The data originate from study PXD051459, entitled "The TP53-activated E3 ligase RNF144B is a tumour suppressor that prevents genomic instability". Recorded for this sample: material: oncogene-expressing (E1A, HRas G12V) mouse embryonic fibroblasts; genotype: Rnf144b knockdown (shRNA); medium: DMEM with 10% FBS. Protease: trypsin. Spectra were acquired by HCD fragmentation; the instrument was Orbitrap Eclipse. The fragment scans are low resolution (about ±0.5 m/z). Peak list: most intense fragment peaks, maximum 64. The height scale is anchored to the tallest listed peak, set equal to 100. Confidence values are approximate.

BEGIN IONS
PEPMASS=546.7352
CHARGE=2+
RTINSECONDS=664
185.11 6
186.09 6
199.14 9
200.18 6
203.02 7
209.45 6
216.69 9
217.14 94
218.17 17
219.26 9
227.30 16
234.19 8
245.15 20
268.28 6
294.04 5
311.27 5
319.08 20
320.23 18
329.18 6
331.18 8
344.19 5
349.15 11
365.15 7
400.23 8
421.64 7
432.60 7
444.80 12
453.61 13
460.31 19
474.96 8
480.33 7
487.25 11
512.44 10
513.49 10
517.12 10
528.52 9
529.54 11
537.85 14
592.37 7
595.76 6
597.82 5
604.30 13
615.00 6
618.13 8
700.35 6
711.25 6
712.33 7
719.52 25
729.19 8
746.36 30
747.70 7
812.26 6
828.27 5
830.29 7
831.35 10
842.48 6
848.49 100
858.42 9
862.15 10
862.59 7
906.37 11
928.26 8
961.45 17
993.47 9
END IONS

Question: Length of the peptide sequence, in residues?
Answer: 11 residues long.

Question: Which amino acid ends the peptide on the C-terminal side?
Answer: Lysine, i.e. K.

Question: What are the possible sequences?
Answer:
- DAC(cam)GATGPTDK [99%]

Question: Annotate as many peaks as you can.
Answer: 245.15 [y(2)-NH3], 319.08 [a(3)], 329.18 [b(3)-H2O], 453.61 [y(9)++], 460.31 [y(4)], 517.12 [y(5)], 537.85 [parent-H2O++], 712.33 [b(8)-H2O], 746.36 [y(8)], 831.35 [b(9)], 906.37 [y(9)], 928.26 [b(10)-H2O]